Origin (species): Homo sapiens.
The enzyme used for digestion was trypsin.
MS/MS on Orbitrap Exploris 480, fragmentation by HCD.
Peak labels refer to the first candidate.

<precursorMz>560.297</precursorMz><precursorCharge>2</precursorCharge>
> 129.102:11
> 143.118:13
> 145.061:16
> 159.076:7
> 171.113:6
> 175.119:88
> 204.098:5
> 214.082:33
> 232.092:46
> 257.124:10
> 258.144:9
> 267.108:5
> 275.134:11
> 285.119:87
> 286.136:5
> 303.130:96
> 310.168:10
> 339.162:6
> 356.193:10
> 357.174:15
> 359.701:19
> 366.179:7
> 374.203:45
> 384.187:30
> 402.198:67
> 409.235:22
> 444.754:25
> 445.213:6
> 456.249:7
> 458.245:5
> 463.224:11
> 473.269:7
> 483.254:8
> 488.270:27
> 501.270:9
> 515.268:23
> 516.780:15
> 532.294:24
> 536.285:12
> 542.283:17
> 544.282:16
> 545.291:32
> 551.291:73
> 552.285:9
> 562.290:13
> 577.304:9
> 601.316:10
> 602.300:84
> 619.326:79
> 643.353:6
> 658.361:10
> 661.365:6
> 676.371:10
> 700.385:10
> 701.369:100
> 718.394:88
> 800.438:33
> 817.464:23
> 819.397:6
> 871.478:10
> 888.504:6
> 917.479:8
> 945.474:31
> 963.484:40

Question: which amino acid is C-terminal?
It is arginine (R).

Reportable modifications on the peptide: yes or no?
No, nothing to report.

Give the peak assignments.
175.119 y1 +R, 532.294 y5, 619.326 y6 +S, 310.168 y6(2+), 718.394 y7 +V, 359.701 y7(2+), 817.464 y8 +V, 409.235 y8(2+), 888.504 y9 +A, 444.754 y9(2+), 488.270 y10(2+) +S, 516.780 y11(2+) +G, 145.061 b2 +SG, 232.092 b3 +S, 303.130 b4 +A, 402.198 b5 +V, 501.270 b6 +V, 945.474 b11, 458.245 y4-NH3, 515.268 y5-NH3, 601.316 y6-H2O, 602.300 y6-NH3, 700.385 y7-H2O, 701.369 y7-NH3, 800.438 y8-NH3, 871.478 y9-NH3, 214.082 b3-H2O, 285.119 b4-H2O, 384.187 b5-H2O, 483.254 b6-H2O, 204.098 a3, 275.134 a4, 374.203 a5, 473.269 a6, 917.479 a11, 551.291 precursor-H2O(2+), 143.118 int(AV-CO), 159.076 int(SA), 171.113 int(AV), 258.144 int(SAV)

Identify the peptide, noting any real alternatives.
1) SGSAVVSGGSRR - 99%

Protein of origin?
Keratin, type II cytoskeletal 2 epidermal (KRT2, P35908), residues 24 to 35.

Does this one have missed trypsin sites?
It contains 1, located after R11.

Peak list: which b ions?
b2, b3, b4, b5, b6 and b11.